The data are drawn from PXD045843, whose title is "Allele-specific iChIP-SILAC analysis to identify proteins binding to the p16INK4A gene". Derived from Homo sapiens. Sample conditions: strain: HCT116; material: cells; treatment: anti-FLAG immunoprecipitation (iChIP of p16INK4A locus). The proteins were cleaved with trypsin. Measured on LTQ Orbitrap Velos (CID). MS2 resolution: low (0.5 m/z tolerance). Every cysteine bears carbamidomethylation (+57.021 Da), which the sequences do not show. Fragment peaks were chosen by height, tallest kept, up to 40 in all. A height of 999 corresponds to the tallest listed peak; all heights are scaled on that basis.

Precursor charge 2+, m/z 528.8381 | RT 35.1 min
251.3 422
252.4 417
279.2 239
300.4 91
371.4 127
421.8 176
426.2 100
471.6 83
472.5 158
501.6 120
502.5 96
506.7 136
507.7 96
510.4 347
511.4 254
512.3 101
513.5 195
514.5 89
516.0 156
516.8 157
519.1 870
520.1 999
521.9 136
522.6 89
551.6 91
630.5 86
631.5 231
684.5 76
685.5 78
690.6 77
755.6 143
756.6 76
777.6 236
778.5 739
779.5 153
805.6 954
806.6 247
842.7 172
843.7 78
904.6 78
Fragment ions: {"842.7": "y7", "421.8": "y7^2+", "472.5": "y8^2+", "690.6": "b6", "805.6": "b7", "904.6": "b8", "300.4": "a3", "520.1": "prec-H2O^2+", "806.6": "b7 13C", "843.7": "y7 13C"}
Peptide: LTLDK[Label:13C(6)]LDVK[Label:13C(6)]
How sure: very strong, 98%
Modifications: a heavy SILAC label on K5 and a heavy SILAC label on K9; Molecular formula: C35[13C]12H85N11O15; Calculated mass: 1055.6629 Da; Precursor mass error: -1.2 ppm; Bond coverage: 5 of 8; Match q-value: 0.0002; Organism: Homo sapiens; Precursor neutral mass: 1055.662 Da